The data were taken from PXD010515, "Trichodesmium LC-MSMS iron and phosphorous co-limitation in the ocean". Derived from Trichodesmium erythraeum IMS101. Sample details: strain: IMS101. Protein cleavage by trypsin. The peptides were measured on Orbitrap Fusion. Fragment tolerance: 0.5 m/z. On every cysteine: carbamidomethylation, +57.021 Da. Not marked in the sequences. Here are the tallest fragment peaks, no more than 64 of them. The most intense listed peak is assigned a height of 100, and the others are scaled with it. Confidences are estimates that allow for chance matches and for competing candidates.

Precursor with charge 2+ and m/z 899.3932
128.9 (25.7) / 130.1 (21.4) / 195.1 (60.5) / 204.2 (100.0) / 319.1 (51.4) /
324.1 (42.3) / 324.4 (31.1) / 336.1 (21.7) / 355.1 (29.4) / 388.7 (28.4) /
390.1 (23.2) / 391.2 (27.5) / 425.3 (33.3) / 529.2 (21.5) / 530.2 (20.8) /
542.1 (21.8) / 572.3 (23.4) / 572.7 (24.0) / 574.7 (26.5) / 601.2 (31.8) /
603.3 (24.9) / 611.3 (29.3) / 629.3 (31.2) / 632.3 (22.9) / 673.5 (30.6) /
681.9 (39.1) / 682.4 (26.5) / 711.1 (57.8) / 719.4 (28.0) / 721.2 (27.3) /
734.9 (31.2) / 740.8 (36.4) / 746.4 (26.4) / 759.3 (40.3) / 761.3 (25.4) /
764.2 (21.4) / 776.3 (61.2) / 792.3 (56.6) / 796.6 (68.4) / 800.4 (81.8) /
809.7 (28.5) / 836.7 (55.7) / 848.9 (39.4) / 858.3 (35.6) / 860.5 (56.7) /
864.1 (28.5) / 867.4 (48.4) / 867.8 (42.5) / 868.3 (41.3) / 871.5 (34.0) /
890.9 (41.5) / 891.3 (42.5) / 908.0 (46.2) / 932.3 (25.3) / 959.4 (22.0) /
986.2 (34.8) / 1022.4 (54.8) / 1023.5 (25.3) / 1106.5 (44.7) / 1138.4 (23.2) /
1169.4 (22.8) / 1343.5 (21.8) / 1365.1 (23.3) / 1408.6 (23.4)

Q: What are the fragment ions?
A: y2 204.2 | y3 319.1 | y4 390.1 | y6 632.3 | y7 719.4 | y8++ 388.7 | y9 891.3 | y10 1022.4 | y11 1169.4 | b2 195.1 | b5 530.2 | b6 629.3 | b13 1408.6 | b3-H2O 324.1 | b4-H2O 425.3 | b6-H2O 611.3 | a11 1138.4 | y8 or b7 776.3 | y10 M+1 1023.5

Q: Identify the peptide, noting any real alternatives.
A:
1. HGFTSVM(ox)MDGSLEADGK [good, 85%]
2. HGFTSVMM(ox)DGSLEADGK [speculative, 15%]

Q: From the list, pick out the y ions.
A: y2, y3, y4, y6, y7, y8, y9, y10 and y11.